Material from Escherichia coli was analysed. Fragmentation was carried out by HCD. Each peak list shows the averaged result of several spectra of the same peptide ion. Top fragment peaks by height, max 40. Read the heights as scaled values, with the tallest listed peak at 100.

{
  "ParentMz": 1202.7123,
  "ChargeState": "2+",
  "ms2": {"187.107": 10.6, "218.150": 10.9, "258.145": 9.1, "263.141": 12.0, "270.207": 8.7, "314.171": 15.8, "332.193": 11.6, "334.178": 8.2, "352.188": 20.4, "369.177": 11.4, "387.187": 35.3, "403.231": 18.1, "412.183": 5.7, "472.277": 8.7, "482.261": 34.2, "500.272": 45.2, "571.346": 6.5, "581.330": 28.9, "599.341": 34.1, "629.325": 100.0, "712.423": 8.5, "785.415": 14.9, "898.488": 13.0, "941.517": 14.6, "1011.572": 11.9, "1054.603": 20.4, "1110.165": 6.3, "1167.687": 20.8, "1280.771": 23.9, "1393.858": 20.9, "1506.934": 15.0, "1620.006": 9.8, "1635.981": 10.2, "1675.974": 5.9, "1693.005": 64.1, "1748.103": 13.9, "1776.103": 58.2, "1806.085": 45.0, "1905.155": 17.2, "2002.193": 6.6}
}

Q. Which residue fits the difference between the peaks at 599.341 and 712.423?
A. That is a gap of 113.082, so it matches leucine or isoleucine (L/I) (residue mass 113.084).

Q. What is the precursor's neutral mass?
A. 2403.410 Da. Working: subtract the proton mass 1.00728 from the m/z, then multiply by 2.

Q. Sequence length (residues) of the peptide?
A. It contains 23 residues.

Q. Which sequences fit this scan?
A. SVAELVIGELLLLLRGVPEANAK
Confidence: 0.99

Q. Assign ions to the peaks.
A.
* 218.15 = y2+
* 332.19 = y3+
* 403.23 = y4+
* 629.33 = y6+
* 785.42 = y8+
* 941.52 = y9+
* 1054.60 = y10+
* 1167.69 = y11+
* 1280.77 = y12+
* 1393.86 = y13+
* 1506.93 = y14+
* 1635.98 = y15+
* 1693.01 = y16+
* 1806.09 = y17+
* 1905.16 = y18+
* 187.11 = b2+
* 258.15 = b3+
* 387.19 = b4+
* 500.27 = b5+
* 599.34 = b6+
* 712.42 = b7+
* 898.49 = b9+
* 1011.57 = b10+
* 1620.01 = b15+
* 1776.10 = b17+
* 2002.19 = b19+
* 1675.97 = y16-NH3+
* 369.18 = b4-H2O+
* 482.26 = b5-H2O+
* 581.33 = b6-H2O+
* 472.28 = a5+
* 571.35 = a6+
* 1748.10 = a17+
* 314.17 = AEL internal
* 412.18 = PEAN internal

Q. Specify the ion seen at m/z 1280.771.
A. The m/z 1280.771 peak is y12+, meaning the last 12 residues (LLLRGVPEANAK), charge 1+.

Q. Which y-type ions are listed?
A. y2, y3, y4, y6, y8, y9, y10, y11, y12, y13, y14, y15, y16, y17 and y18.

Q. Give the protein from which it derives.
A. D-3-phosphoglycerate dehydrogenase (serA, P0A9T0), residues 111 to 133.